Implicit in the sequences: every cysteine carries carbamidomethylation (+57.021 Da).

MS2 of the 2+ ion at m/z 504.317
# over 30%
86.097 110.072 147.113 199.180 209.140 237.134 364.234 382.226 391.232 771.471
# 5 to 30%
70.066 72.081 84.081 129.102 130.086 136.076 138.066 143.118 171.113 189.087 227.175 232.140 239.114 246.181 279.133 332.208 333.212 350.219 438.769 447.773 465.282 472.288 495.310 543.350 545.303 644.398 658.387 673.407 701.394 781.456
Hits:
* LIHTVSPLK	moderate, 75%
* anything else	very weak, 25%
Measured neutral mass: 1006.619 Da
What each peak is: y1 147.113, y5 543.350, y6 644.398, y7 781.456, y7++ 391.232, y8++ 447.773, b2 227.175, b3 364.234, b4 465.282, y1-H2O 129.102, y1-NH3 130.086, y7-H2O++ 382.226, y8-H2O++ 438.769, a2 199.180, p-H2O++ 495.310, internal-HT 239.114, Imm-P 70.066, Imm-V 72.081, Imm-K-NH3 84.081, Imm-L/I 86.097, Imm-H 110.072
Another precursor seems to contribute: HVILLAEGR (2+), giving y2 232.140, b2 237.134, b3 350.219, y5 545.303, y6 658.387, y7 771.471

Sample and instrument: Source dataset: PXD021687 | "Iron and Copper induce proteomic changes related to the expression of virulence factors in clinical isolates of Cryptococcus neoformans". Derived from Cryptococcus neoformans VNI. Experimental condition: strain: clinical isolate 2807 (VNI); material: cytoplasmic protein extract of yeast cells; medium: minimal medium. Protein cleavage by trypsin. Measurements were performed with Q Exactive HF as the instrument.